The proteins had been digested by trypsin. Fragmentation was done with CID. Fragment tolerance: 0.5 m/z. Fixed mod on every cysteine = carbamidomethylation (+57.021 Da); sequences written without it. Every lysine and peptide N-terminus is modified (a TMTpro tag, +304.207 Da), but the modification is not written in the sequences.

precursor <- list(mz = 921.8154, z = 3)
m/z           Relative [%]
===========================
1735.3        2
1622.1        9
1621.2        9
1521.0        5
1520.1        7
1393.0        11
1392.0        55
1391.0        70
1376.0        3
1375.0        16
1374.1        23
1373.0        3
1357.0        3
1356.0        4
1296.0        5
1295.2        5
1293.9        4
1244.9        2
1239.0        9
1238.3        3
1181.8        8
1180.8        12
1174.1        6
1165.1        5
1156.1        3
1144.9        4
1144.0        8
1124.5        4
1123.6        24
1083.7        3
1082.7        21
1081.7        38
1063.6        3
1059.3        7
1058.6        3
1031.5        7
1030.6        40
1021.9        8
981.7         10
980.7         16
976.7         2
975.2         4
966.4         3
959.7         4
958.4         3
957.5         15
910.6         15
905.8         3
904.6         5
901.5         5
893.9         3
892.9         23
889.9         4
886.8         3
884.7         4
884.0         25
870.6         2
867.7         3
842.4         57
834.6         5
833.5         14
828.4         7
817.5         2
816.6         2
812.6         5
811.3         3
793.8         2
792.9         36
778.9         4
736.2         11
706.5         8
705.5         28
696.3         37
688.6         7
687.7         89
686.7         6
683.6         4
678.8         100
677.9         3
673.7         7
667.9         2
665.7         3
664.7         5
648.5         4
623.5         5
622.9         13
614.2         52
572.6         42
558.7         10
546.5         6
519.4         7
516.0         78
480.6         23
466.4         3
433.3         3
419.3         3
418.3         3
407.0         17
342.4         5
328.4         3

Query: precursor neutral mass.
The value is 2762.424 Da, the product of (m/z − 1.00728) and 3.

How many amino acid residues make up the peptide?
Its length is 21 residues.

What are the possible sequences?
QLHEFAITEPLVTFQGETENR
Certainty: high

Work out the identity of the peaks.
418.3 [y3] | 519.4 [y4] | 648.5 [y5] | 705.5 [y6] | 833.5 [y7] | 980.7 [y8] | 1081.7 [y9] | 1180.8 [y10] | 1293.9 [y11] | 1391.0 [y12] | 696.3 [y12++] | 1520.1 [y13] | 1621.2 [y14] | 811.3 [y14++] | 867.7 [y15++] | 976.7 [y17++] | 433.3 [b1] | 546.5 [b2] | 683.6 [b3] | 812.6 [b4] | 407.0 [b4++] | 959.7 [b5] | 480.6 [b5++] | 516.0 [b6++] | 1144.0 [b7] | 572.6 [b7++] | 1244.9 [b8] | 622.9 [b8++] | 1374.1 [b9] | 687.7 [b9++] | 736.2 [b10++] | 792.9 [b11++] | 842.4 [b12++] | 892.9 [b13++] | 966.4 [b14++] | 1030.6 [b15++] | 1238.3 [b19++] | 816.6 [y7-NH3] | 1356.0 [b9-H2O] | 884.0 [b13-H2O++] | 957.5 [b14-H2O++] | 706.5 [y6 iso1] | 834.6 [y7 iso1] | 981.7 [y8 iso1] | 1082.7 [y9 iso1] | 1144.9 [b7 iso1] | 1181.8 [y10 iso1] | 1375.0 [b9 iso1] | 1392.0 [y12 iso1] | 1521.0 [y13 iso1] | 1622.1 [y14 iso1]

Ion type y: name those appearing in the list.
y3, y4, y5, y6, y7, y8, y9, y10, y11, y12, y13, y14, y15 and y17.